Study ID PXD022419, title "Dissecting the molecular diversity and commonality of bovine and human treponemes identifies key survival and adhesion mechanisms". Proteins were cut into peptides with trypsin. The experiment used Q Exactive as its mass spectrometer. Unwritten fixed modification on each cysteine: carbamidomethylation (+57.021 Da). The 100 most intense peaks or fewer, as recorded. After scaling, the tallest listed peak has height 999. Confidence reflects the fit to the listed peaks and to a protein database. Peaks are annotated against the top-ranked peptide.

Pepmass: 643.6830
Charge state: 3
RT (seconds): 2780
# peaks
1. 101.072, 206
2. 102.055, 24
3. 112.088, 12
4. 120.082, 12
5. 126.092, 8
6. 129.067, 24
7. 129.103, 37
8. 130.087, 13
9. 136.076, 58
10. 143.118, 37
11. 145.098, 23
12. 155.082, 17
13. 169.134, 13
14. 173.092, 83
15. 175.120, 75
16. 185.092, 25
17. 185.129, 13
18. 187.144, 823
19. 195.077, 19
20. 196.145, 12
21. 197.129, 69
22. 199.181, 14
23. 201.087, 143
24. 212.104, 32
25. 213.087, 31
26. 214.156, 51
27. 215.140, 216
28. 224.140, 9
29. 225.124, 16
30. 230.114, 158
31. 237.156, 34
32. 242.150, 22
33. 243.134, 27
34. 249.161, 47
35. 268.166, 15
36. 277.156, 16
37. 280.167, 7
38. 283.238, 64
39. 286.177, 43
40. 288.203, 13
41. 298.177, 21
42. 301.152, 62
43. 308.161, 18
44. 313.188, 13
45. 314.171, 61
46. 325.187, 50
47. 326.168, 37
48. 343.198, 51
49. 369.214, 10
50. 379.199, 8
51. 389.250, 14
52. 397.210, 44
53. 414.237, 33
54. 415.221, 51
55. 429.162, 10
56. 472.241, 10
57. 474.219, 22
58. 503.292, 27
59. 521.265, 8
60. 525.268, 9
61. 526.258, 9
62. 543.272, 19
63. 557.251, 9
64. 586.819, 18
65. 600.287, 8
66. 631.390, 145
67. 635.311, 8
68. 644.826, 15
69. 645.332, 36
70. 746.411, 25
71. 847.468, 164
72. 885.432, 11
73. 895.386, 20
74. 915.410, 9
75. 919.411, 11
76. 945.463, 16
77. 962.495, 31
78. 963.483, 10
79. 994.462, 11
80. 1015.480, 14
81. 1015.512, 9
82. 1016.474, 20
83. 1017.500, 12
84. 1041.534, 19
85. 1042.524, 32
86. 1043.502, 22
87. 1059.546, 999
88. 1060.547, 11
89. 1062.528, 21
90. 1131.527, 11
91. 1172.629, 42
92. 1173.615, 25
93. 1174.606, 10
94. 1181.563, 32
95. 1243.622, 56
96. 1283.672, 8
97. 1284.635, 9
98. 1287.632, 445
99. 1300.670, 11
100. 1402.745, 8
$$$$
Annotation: y1 +R 175.120 | y2 +I 288.203 | y3 +T 389.250 | y4 +N 503.292 | y5 +K 631.390 | y6 +D 746.411 | y7 +T 847.468 | y8 +D 962.495 | y9 +P 1059.546 | y10 +I 1172.629 | y10++ 586.819 | b2 +TI 215.140 | b3 +A 286.177 | b4 +E 415.221 | y8-NH3 945.463 | y9-H2O 1041.534 | y9-NH3 1042.524 | y9-H2O++ 521.265 | y11-NH3 1283.672 | b2-H2O 197.129 | b3-H2O 268.166 | b4-H2O 397.210 | a2 187.144 | internal AE-CO 173.092 | internal PD-CO 185.092 | internal IA 185.129 | internal AE 201.087 | internal TQ-H2O 212.104 | internal PD 213.087 | internal QI-CO 214.156 | internal EL-H2O 225.124 | internal TQ 230.114 | internal QI 242.150 | internal EL 243.134 | internal IAE 314.171 | internal LTQ-H2O 325.187 | internal LTQ 343.198 | internal PDTD 429.162 | internal ELTQ 472.241 | imm. Q 101.072 | imm. E 102.055 | imm. R-NH3 112.088 | y9 13C 1060.547
Candidate: TIAELTQIPDTDKNTIR
Posterior probability: 0.99
Also possible: -
Precursor mass error: +3.0 ppm; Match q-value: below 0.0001; Neutral mass: 1928.027 Da